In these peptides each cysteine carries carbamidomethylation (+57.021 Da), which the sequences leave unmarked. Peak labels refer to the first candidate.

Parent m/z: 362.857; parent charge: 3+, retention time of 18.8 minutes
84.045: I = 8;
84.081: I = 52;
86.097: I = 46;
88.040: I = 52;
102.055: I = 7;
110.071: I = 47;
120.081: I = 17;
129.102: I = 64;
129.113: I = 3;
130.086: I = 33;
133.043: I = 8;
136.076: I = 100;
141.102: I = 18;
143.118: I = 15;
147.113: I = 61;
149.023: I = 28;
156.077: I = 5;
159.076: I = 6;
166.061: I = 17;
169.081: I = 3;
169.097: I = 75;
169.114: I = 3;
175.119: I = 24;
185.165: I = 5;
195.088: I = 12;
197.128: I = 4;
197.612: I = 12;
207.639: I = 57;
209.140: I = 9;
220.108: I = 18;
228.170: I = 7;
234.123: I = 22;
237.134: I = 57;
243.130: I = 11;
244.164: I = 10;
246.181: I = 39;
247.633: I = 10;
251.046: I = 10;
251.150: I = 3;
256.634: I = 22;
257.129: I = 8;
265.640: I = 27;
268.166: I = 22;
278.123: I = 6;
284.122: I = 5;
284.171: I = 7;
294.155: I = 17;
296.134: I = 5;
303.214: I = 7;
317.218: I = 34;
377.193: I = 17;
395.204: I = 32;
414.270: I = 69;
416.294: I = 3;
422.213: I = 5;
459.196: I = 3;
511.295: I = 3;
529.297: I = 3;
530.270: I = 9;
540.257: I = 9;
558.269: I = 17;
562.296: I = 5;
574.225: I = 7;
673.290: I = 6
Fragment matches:
K-NH3 immonium 84.081
D immonium 88.040
H immonium 110.071
y1-H2O 129.102
y1-NH3 130.086
Y immonium 136.076
internal PA-CO 141.102
y1 147.113
internal GT 159.076
internal PA 169.097
internal HG 195.088
y4(2+) 207.639
a2 209.140
y2-H2O 228.170
b2 237.134
y2 246.181
internal PAV 268.166
internal HGT-H2O 278.123
internal DPA 284.122
b3 294.155
internal HGT 296.134
y3 317.218
b4-H2O 377.193
b4 395.204
y4 414.270
internal HGTY 459.196
y5 529.297
a5 530.270
b5-H2O 540.257
b5 558.269
b6 673.290
ID: VHGTYDPAVK
Posterior probability: 99%
Mods: none
Elemental formula: C49H75N13O15
Calculated mass: 1085.5506 Da
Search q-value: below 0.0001
Protein match: Uncharacterized protein (DPMN_026087, A0A9D4LSK1)
Location: 41-50
Taxon: Dreissena polymorpha

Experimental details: The sample material stems from Dreissena polymorpha. Enzyme used for proteolysis: trypsin. Instrument used: Q Exactive.